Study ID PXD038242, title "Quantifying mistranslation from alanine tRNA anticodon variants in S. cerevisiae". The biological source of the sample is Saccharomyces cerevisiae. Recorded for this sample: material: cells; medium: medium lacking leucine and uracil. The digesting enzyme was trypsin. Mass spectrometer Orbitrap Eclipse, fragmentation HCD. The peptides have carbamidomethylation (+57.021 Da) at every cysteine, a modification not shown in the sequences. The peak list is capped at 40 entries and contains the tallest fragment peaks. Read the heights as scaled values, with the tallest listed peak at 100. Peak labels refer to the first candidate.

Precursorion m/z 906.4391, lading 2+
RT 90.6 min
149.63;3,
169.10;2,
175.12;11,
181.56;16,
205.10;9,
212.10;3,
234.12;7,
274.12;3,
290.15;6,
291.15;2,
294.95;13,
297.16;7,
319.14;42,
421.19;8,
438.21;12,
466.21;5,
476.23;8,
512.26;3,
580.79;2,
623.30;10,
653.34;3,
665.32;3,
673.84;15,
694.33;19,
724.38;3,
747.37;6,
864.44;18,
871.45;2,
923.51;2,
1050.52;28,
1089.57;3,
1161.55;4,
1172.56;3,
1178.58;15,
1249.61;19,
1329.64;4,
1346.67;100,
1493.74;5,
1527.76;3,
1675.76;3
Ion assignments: 175.12 y1 +R, 290.15 y2 +D, 476.23 y3 +W, 623.30 y4 +F, 694.33 y5 +A, 864.44 y6 +K[Acetyl], 1050.52 y7 +W, 1178.58 y8 +Q, 1249.61 y9 +A, 1346.67 y10 +P, 673.84 y10++, 1493.74 y11 +F, 747.37 y11++, 205.10 b2 +FG, 319.14 b3 +N, 466.21 b4 +F, 1161.55 y8-NH3, 580.79 y8-H2O++, 1329.64 y10-NH3, 665.32 y10-NH3++, 1172.56 b10-NH3, 291.15 a3, 438.21 a4, 169.10 internal PA, 297.16 internal PAQ, 653.34 internal PAQWK[Acetyl], 724.38 internal PAQWK[Acetyl]A
Top candidate: FGNFPAQWK[Acetyl]AFWDR, 99%
Modified residues: acetylation on K9
Calculated monoisotopic mass: 1810.8580 Da
Intensity explained: 84%
Bonds covered: 12 of 13
Species: Saccharomyces cerevisiae
Precursor neutral mass: 1810.864 Da